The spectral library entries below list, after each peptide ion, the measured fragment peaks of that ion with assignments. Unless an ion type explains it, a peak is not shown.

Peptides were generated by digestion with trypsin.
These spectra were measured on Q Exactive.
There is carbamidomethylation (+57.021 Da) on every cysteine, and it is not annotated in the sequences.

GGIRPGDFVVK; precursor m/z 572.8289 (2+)
120.081 ; intensité 367 immonium F,
129.102 ; intensité 377 y1-H2O,
130.087 ; intensité 385 y1-NH3,
147.113 ; intensité 374 y1,
246.181 ; intensité 176 y2,
270.108 ; intensité 52 PGD internal,
384.236 ; intensité 109 b4,
653.337 ; intensité 1000 b7,
800.404 ; intensité 821 b8,
871.483 ; intensité 400 a9,
899.470 ; intensité 446 b9
Confidence: 99%

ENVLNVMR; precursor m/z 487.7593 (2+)
102.054 ; intensité 187 a1,
104.053 ; intensité 38 immonium M,
158.092 ; intensité 78 y1-NH3,
175.119 ; intensité 493 y1,
185.166 ; intensité 87 VL-CO internal,
213.159 ; intensité 33 VL internal,
216.098 ; intensité 72 a2,
226.082 ; intensité 500 b2-H2O,
227.065 ; intensité 56 b2-NH3,
228.134 ; intensité 181 LN internal,
244.093 ; intensité 394 b2,
289.133 ; intensité 204 y2-NH3,
306.161 ; intensité 152 y2,
325.153 ; intensité 105 b3-H2O,
327.202 ; intensité 139 NVL internal,
388.201 ; intensité 63 y3-NH3,
405.228 ; intensité 193 y3,
502.243 ; intensité 185 y4-NH3,
519.271 ; intensité 975 y4,
632.356 ; intensité 1000 y5,
731.420 ; intensité 406 y6,
845.460 ; intensité 41 y7
Confidence: 99%

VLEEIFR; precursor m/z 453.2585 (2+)
102.054 ; intensité 66 immonium E,
112.087 ; intensité 32 immonium R-NH3,
120.081 ; intensité 224 immonium F,
158.093 ; intensité 96 y1-NH3,
175.119 ; intensité 357 y1,
185.165 ; intensité 683 a2,
213.160 ; intensité 138 b2,
215.139 ; intensité 122 LE-CO internal,
231.097 ; intensité 35 EE-CO internal,
233.165 ; intensité 37 IF-CO internal,
241.082 ; intensité 36 EE-H2O internal,
243.133 ; intensité 114 LE internal,
259.092 ; intensité 181 EE internal,
261.159 ; intensité 47 IF internal,
305.161 ; intensité 240 y2-NH3,
322.188 ; intensité 125 y2,
354.165 ; intensité 19 LEE-H2O internal,
372.177 ; intensité 129 LEE internal,
418.244 ; intensité 44 y3-NH3,
435.272 ; intensité 199 y3,
485.261 ; intensité 10 LEEI internal,
546.302 ; intensité 19 y4-H2O,
564.313 ; intensité 358 y4,
675.349 ; intensité 142 y5-H2O,
693.357 ; intensité 1000 y5,
806.442 ; intensité 340 y6
Confidence: 99%

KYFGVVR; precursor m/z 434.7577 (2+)
101.108 ; intensité 93 a1,
120.082 ; intensité 493 immonium F,
136.076 ; intensité 677 immonium Y,
175.119 ; intensité 505 y1,
257.161 ; intensité 191 y2-NH3,
274.157 ; intensité 40 b2-H2O,
274.187 ; intensité 29 y2,
304.166 ; intensité 156 FGV internal,
356.230 ; intensité 32 y3-NH3,
368.162 ; intensité 181 YFG internal,
413.251 ; intensité 35 y4-NH3,
421.224 ; intensité 27 b3-H2O,
430.279 ; intensité 356 y4,
439.233 ; intensité 41 b3,
560.321 ; intensité 43 y5-NH3,
577.348 ; intensité 1000 y5,
740.411 ; intensité 973 y6
Confidence: 99%

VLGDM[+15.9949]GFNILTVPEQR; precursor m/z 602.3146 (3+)
102.055 ; intensité 45 immonium E,
120.081 ; intensité 406 immonium F,
158.092 ; intensité 53 y1-NH3,
173.128 ; intensité 239 TV-CO internal,
175.119 ; intensité 265 y1,
183.111 ; intensité 45 TV-H2O internal,
185.165 ; intensité 221 a2,
187.144 ; intensité 46 LT-CO internal,
197.128 ; intensité 64 VP internal,
200.139 ; intensité 84 NI-CO internal,
201.123 ; intensité 144 TV internal,
213.160 ; intensité 83 b2,
215.138 ; intensité 37 LT internal,
227.103 ; intensité 46 PE internal,
228.135 ; intensité 32 NI internal,
265.140 ; intensité 61 y4++,
286.151 ; intensité 67 y2-NH3,
303.178 ; intensité 501 y2,
352.133 ; intensité 37 M[+15.9949]GF internal,
512.244 ; intensité 238 y4-NH3,
529.274 ; intensité 1000 y4,
628.339 ; intensité 107 y5,
729.388 ; intensité 659 y6,
842.469 ; intensité 196 y7,
963.459 ; intensité 67 b9
Confidence: 95%